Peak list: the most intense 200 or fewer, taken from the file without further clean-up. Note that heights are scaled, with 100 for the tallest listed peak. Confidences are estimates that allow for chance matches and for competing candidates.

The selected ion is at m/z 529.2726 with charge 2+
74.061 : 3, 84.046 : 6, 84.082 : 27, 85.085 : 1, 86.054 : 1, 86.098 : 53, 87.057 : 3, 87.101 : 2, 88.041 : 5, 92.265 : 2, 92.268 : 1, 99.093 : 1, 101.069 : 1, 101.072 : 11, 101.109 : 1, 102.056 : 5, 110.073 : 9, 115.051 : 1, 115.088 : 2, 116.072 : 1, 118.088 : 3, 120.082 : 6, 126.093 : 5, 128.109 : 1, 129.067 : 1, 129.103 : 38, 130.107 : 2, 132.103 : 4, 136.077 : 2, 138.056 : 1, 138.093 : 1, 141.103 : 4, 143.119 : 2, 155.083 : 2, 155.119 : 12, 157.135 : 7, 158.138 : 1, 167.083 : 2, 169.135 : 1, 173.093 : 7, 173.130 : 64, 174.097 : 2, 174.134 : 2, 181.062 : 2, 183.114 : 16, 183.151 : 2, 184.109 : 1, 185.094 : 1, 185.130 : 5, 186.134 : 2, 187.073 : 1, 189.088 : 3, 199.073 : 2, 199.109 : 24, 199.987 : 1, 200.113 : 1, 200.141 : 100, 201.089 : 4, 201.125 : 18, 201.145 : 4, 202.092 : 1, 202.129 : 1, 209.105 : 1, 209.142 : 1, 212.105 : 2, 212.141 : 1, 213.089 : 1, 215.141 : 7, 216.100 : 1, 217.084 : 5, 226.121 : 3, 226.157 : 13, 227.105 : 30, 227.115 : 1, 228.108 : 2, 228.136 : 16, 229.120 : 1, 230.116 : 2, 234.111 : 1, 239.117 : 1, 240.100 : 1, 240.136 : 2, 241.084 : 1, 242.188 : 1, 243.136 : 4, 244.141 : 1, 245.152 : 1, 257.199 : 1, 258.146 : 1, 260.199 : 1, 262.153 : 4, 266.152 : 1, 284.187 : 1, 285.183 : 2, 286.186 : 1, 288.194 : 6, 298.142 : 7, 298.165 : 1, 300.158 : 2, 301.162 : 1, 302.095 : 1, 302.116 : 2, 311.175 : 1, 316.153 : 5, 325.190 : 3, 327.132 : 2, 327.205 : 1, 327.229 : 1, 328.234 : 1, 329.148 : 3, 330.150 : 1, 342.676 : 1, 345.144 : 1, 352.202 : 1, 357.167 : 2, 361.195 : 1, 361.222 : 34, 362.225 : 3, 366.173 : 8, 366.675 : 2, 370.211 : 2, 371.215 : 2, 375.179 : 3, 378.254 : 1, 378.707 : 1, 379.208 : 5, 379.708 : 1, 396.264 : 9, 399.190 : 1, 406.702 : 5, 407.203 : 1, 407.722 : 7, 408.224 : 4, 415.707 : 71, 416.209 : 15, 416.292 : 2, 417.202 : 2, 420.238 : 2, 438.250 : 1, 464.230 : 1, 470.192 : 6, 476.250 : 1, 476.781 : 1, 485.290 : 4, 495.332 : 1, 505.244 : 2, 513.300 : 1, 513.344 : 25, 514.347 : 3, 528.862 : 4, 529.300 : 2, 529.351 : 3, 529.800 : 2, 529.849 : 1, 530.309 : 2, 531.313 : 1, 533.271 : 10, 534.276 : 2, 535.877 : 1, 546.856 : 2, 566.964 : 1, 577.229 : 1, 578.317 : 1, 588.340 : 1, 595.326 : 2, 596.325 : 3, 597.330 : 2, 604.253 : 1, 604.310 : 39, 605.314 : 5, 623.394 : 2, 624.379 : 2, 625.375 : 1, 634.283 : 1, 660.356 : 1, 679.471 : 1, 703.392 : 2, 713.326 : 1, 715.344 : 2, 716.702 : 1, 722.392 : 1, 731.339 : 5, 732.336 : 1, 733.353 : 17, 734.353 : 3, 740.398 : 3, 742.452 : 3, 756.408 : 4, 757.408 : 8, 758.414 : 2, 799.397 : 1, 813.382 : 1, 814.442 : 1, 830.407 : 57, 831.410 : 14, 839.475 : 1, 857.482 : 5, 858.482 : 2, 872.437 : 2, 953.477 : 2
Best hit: NLPEAGDSRV (firm)
Mods: none
Matched intensity: 52%
Bonds covered: 7 of 9
Neutral mass: 1056.531 Da
Labelled peaks: 84.05: E-18 immonium | 86.10: L/I immonium | 87.06: a1 | 87.10: L/I immonium M+1 | 88.04: D immonium | 101.07: internal AG-28 | 102.06: E immonium | 118.09: y1 | 129.07: internal AG | 173.09: internal EA-28 | 174.10: internal EA-28 M+1 | 199.11: internal PE-28 | 200.11: internal PE-28 M+1 | 200.14: a2 | 201.09: internal EA | 201.15: a2 M+1 | 202.09: internal EA M+1 | 227.11: internal PE | 228.11: internal PE M+1 | 228.14: b2 | 244.14: internal SR | 298.14: internal PEA | 325.19: b3 | 361.22: y3 | 362.23: y3 M+1 | 406.70: y8-18^2 | 407.20: y8-18^2 M+1 | 415.71: y8^2 | 416.21: y8^2 M+1 | 470.19: internal PEAGD | 476.25: y4 | 533.27: y5 | 534.28: y5 M+1 | 604.31: y6 | 605.31: y6 M+1 | 715.34: y7-18 | 733.35: y7 | 734.35: y7 M+1 | 813.38: y8-17 | 830.41: y8 | 831.41: y8 M+1

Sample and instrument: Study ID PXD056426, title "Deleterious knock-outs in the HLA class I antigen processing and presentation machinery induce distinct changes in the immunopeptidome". This sample is of Homo sapiens origin. The study examines how knocking out single genes of the HLA class I antigen processing and presentation machinery (B2M, TAP1, TAP2, TAPBP, IRF2, PDIA3, ERAP1, GANAB, SPPL3, CANX, CALR) in isogenic HAP1 cells changes the presented immunopeptidome compared with wild type cells. Three biological replicates per clone were immunoprecipitated for HLA-I peptides and measured by DDA and DIA, alongside shotgun proteomics. Experimental condition: strain: HAP1; material: cultured cells; extract: HLA class I immunopeptides (W6/32 immunoprecipitation). These peptides were analyzed without prior protease digestion. Measured on Q Exactive HF (HCD).